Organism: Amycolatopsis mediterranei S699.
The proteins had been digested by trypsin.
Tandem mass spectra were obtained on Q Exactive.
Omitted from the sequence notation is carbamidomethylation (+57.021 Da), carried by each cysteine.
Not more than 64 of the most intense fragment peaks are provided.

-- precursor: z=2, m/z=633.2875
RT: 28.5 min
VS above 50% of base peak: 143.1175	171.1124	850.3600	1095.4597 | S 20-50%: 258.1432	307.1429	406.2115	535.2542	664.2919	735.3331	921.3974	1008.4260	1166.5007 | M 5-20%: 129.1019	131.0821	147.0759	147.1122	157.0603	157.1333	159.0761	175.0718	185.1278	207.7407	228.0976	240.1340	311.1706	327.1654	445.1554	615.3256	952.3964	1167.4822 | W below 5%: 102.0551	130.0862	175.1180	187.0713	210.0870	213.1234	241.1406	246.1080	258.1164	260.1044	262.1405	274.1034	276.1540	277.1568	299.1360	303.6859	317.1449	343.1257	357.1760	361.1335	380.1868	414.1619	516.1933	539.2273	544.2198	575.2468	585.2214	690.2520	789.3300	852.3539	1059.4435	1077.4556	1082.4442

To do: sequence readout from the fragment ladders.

With a charge of 2+, the precursor at m/z 633.2875 amounts to 1264.560 Da as a neutral molecule.

y series, C-terminal end first, starting from the mass of water plus a proton (19.018):
y1 147.1122: +128.0944 = K
y2 307.1429: +160.0307 = C(+57.02)
y3 406.2115: +99.0686 = V
y4 535.2542: +129.0427 = E
y5 664.2919: +129.0377 = E
y6 735.3331: +71.0412 = A
y7 850.3600: +115.0269 = D
y8 921.3974: +71.0374 = A
y9 1008.4260: +87.0286 = S
y10 1095.4597: +87.0337 = S
y11 1166.5007: +71.0410 = A
Taking the last y ion from MH+ leaves 99.07 = V

b ladder, starting at 1.007 for a proton, read from the N-terminus:
b2 171.1124: +170.1051 = a mass that would fit A + V, or G + L/I
b3 258.1432: +87.0308 = S

Matched to VASSADAEEVCK, 1264.561 Da calc.

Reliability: secure
Labelled peaks:
a2 143.1175
b2 171.1124
y10 1095.4597
y7 850.3600
y2 307.1429
y8 921.3974
y6 735.3331
y9 1008.4260
y3 406.2115
y4 535.2542
y11 1166.5007
b3 258.1432
y5 664.2919
int. ASS-18 228.0976
y1 147.1122
int. AS 159.0761
int. SS 175.0718
b3-18 240.1340
y1-18 129.1019
b4-18 327.1654
int. SS-28 147.0759
int. SS-18 157.0603
int. DAEE 445.1554
int. AS-28 131.0821
int. SSAD 361.1335
y10-18 1077.4556
int. AD 187.0713
int. ASS 246.1080
int. SAD 274.1034
Imm-E 102.0551
y1-17 130.0862
int. ASSA 317.1449
int. VC 260.1044
y10-18^2+ 539.2273